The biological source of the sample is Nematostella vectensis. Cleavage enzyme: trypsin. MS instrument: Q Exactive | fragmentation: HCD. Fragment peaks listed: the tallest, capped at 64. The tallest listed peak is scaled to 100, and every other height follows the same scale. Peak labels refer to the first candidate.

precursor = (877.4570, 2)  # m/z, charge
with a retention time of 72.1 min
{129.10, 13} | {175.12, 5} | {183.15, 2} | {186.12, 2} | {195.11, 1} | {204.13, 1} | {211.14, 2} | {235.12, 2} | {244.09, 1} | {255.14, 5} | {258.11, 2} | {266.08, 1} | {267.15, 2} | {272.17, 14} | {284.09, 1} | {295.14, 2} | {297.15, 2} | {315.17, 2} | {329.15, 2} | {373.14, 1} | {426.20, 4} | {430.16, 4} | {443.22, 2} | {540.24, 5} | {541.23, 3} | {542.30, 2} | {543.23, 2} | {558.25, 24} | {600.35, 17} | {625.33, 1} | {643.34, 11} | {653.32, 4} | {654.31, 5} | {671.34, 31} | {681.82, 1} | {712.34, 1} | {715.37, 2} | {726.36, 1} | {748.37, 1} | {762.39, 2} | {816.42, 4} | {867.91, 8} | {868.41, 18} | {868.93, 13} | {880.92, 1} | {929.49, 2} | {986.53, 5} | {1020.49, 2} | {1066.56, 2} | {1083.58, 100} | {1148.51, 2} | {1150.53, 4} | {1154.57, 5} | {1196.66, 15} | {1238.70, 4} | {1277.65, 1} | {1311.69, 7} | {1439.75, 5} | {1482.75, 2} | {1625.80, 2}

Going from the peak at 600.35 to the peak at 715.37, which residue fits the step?
The gap comes to 115.02. The residue that fits is aspartate (D), residue mass 115.03.

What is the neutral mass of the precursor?
Take the m/z, subtract 1.00728, multiply what remains by 2, and you get 1752.899 Da.

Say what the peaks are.
175.12	y1+
183.15	internal IP-CO
186.12	b2+
211.14	internal IP
244.09	internal QD
255.14	y2-NH3+
258.11	internal EQ
272.17	y2+
297.15	b3-H2O+
315.17	b3+
373.14	internal EQD
426.20	b4-NH3+
430.16	internal GEQD
443.22	b4+
540.24	b5-H2O+
541.23	b5-NH3+
542.30	y10++
558.25	b5+
600.35	y5+
643.34	a6+
653.32	b6-H2O+
654.31	b6-NH3+
671.34	b6+
715.37	y6+
816.42	y7+
929.49	y8+
986.53	y9+
1066.56	y10-NH3+
1083.58	y10+
1154.57	b11+
1196.66	y11+
1311.69	y12+
1439.75	y13+
1482.75	b14+
1625.80	y15+

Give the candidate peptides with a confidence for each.
- KGEQDIPGLTDNTIPR	99%

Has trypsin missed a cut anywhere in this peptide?
The number of missed sites is 1: after K1.

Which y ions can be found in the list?
y1, y2, y5, y6, y7, y8, y9, y10, y11, y12, y13 and y15.